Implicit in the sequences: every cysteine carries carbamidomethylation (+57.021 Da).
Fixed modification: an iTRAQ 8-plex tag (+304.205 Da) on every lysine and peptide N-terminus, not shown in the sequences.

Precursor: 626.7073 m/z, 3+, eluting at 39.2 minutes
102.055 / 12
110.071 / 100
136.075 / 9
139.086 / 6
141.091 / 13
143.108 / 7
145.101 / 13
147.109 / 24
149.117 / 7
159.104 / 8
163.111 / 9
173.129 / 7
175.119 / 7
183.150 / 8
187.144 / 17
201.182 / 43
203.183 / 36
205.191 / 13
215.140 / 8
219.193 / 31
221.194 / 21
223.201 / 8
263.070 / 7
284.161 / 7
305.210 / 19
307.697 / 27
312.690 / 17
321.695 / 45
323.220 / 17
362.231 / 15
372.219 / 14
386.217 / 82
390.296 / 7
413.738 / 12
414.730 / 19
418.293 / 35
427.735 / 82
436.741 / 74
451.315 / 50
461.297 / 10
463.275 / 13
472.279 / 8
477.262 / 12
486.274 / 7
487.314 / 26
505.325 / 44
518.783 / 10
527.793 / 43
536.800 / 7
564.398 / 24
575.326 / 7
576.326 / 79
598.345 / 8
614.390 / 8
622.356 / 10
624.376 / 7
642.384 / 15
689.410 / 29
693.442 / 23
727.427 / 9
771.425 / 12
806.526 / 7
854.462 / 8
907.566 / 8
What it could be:
1. LSHETVTIELK [99%]
Mods: only the fixed ones
Monoisotopic mass: 1877.1083 Da
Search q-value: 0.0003
Peak labels: y1 (451.315), y2 (564.398), y3 (693.442), y4 (806.526), y5 (907.566), b1 (418.293), b2 (505.325), b3 (642.384), b3++ (321.695), b4 (771.425), b4++ (386.217), b5++ (436.741), b6++ (486.274), b7++ (536.800), b2-H2O (487.314), b3-H2O (624.376), b3-H2O++ (312.690), b5-H2O (854.462), b5-H2O++ (427.735), b7-H2O++ (527.793), a1 (390.296), a3 (614.390), internal-TI-CO (187.144), internal-TI (215.140), E immonium (102.055), H immonium (110.071), whole tag (305.210)

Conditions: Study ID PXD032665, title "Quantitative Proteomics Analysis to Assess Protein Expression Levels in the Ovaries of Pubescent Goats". Taxon: Capra hircus. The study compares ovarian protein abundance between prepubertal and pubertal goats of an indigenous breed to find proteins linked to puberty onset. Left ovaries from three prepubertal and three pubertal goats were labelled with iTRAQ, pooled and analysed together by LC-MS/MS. Digestion protease: trypsin. Acquisition instrument: Q Exactive HF.